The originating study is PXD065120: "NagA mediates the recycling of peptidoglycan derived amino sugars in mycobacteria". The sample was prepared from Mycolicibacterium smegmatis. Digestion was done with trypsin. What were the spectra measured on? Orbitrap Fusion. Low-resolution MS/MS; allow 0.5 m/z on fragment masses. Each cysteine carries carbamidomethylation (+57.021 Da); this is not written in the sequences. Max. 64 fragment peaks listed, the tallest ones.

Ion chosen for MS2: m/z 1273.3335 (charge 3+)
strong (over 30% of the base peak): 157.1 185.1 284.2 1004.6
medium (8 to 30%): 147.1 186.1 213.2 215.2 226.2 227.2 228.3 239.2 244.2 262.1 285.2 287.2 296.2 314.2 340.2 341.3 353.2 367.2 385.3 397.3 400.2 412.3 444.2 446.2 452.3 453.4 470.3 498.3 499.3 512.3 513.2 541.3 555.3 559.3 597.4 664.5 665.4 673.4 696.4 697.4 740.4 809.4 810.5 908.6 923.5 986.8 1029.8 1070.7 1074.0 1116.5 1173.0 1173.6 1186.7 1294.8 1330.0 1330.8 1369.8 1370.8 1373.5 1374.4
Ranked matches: {"AIVLTGQGSVFSAGADLSGDAFAAELPDKATALNLAIDK": "90%"}
Modifications: none
Molecular formula: C169H273N43O57
Cleavages seen: 15 of 38
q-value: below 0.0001
Species: Mycolicibacterium smegmatis
Observed mass: 3816.979 Da
Order taken from the database: A1-I2, Q7-G8, S9-F11, A13-D20, A21-L26, P27-L33, A36-I37
Peak labels: [(147.1, "y1"), (262.1, "y2"), (446.2, "y4"), (559.3, "y5"), (673.4, "y6"), (1369.8, "y13"), (986.8, "y19++"), (1330.0, "y27++"), (1373.5, "y28++"), (185.1, "b2"), (284.2, "b3"), (397.3, "b4"), (498.3, "b5"), (555.3, "b6"), (740.4, "b8"), (244.2, "y2-H2O"), (665.4, "b7-H2O"), (809.4, "b9-H2O"), (908.6, "b10-H2O"), (157.1, "a2")]